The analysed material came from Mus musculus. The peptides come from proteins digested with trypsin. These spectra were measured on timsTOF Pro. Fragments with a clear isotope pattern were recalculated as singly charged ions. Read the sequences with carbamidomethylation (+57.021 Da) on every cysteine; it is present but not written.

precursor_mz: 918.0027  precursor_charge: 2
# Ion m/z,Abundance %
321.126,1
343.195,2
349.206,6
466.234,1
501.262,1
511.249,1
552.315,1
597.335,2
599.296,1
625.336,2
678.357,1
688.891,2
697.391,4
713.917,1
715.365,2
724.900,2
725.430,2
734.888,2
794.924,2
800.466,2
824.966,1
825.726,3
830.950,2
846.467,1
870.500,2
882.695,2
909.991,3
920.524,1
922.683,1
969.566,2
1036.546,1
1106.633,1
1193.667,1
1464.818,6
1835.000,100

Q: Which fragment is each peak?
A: {"y3": 349.206, "y8": 870.500, "y9": 969.566, "y10": 1106.633, "y11": 1193.667, "y11^2+": 597.335, "y13^2+": 697.391, "y14": 1464.818, "y16^2+": 824.966, "b11": 1036.546, "y13-NH3^2+": 688.891, "b6-H2O": 511.249, "b14-H2O^2+": 678.357, "b15-H2O^2+": 734.888, "precursor": 1835.000, "ALAS internal": 343.195}

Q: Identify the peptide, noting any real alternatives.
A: GEALASISHVAHVTITTK - 99%

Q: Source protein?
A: DNA mismatch repair protein Mlh1 (Mlh1, Q9JK91), residues 101 to 118.

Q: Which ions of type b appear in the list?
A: b11.

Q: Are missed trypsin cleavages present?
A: Zero missed sites.

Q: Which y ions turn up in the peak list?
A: y3, y8, y9, y10, y11, y13, y14 and y16.